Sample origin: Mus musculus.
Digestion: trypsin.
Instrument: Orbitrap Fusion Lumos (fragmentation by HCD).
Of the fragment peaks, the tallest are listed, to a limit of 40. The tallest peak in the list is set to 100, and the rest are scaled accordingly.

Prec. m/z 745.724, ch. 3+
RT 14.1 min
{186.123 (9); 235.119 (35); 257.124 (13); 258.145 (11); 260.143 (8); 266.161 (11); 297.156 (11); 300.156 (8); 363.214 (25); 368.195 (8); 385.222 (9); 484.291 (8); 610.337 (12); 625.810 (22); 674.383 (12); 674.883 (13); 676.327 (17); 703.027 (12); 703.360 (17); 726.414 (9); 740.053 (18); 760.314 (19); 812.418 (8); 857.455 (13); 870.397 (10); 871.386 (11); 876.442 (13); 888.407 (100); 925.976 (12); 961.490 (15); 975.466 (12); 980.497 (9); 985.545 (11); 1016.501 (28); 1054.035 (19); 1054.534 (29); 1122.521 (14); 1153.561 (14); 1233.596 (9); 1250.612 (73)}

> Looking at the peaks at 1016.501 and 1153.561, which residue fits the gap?
Taking the difference yields 137.060, in agreement with histidine (H), residue mass 137.059.

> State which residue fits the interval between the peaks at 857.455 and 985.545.
A residue mass of 128.095, that of lysine (K), matches the observed gap of 128.090.

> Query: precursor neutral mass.
2234.150 Da, calculated as (m/z − 1.00728) × 3.

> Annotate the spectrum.
676.33  y5
888.41  y7 +PD
1016.50  y8 +K
1153.56  y9 +H
1250.61  y10 +P
625.81  y10(2+)
876.44  y14(2+)
925.98  y15(2+) +V
961.49  y16(2+) +A
1054.04  y18(2+) +GQ
703.03  y18(3+)
186.12  b2 +KG
385.22  b4 +QA
484.29  b5 +V
726.41  b7 +EL
857.46  b8 +M
985.55  b9 +K
610.34  b11(2+) +PH
674.38  b12(2+) +K
258.15  y2-H2O
870.40  y7-H2O
871.39  y7-NH3
1233.60  y10-NH3
297.16  b3-NH3
368.20  b4-NH3
740.05  parent-NH3(3+)
235.12  PH internal
257.12  GQA internal
260.14  MK internal
266.16  HK internal
300.16  AVE internal
363.21  KPH internal
674.88  b12(2+) isotope
703.36  y18(3+) isotope
1054.53  y18(2+) isotope

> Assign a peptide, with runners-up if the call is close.
KGQAVELMKPHKPDREDEK (prob. 0.99)